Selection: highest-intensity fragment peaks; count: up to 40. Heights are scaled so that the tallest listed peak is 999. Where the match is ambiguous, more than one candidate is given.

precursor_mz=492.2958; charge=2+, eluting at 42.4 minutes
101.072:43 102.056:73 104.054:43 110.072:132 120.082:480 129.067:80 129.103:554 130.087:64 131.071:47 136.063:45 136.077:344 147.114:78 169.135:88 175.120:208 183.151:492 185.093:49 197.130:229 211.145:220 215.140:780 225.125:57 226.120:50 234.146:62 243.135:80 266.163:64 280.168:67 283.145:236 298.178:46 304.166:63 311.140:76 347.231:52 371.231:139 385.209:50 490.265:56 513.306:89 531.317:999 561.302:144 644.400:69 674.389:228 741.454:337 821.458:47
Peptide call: EIPLPSLSK (99%)
Theoretical neutral mass: 982.5699 Da; Mass error: +7.3 ppm; Backbone bonds with an ion: 6 of 8; Neutral mass: 982.577 Da; Residues the ladder does not order: E1-I2, P5-S6
Peaks accounted for: 531.317 is y5, 215.140 is a2, 129.103 is y1-H2O, 183.151 is int. IP-CO, 741.454 is y7, 211.145 is int. IP, 371.231 is y7 2+, 513.306 is y5-H2O, 243.135 is b2, 147.114 is y1, 102.056 is a1, 644.400 is y6, 280.168 is int. LPS-H2O, 130.087 is y1-NH3, 266.163 is y5 2+, 234.146 is y2, 225.125 is b2-H2O, 347.231 is y3, 385.209 is int. PSLS, 185.093 is int. PS, 298.178 is int. LPS

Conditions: Origin (species): Homo sapiens. Experimental condition: treatment: BRG1 immunoprecipitation; extract: chromatin-bound proteins (RIME); method: Q Exactive HF, data-dependent MS2, label-free. Protease: trypsin. Tandem mass spectra were obtained by HCD.